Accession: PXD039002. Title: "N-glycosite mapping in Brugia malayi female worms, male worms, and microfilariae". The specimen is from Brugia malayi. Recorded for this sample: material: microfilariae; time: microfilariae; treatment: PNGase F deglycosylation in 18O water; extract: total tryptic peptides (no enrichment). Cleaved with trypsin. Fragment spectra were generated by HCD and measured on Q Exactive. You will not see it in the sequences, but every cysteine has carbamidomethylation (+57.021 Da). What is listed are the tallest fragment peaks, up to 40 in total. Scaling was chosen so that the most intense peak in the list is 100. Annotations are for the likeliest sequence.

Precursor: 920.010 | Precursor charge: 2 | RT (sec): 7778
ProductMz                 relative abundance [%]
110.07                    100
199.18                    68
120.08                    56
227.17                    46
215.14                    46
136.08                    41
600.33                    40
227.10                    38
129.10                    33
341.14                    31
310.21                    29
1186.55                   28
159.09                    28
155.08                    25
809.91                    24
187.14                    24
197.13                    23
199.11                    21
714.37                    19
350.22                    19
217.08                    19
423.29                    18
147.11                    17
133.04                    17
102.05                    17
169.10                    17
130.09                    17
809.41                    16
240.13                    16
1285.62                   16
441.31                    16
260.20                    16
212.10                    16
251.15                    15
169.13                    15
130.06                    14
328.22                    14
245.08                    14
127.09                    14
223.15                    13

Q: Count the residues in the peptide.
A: Its length is 16 residues.

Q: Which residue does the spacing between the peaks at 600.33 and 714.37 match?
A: Gap of 114.04 observed, consistent with residue mass 114.04 for asparagine (N).

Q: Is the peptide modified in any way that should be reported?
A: Negative.

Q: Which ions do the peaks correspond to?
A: 102.05 immonium E; 129.10 y1-H2O; 130.09 y1-NH3; 147.11 y1; 199.18 a2; 227.17 b2; 260.20 y2; 310.21 int LIT-H2O; 328.22 int LIT; 341.14 int NPE; 423.29 b4-H2O; 441.31 b4; 600.33 y5; 714.37 y6; 1186.55 y10; 1285.62 y11

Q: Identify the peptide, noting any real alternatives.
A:
  LLITLVEDEVNPENLK (confidence 95%)

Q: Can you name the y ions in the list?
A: y1, y2, y5, y6, y10 and y11.

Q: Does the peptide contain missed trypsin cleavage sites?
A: None.

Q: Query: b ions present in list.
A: b2 and b4.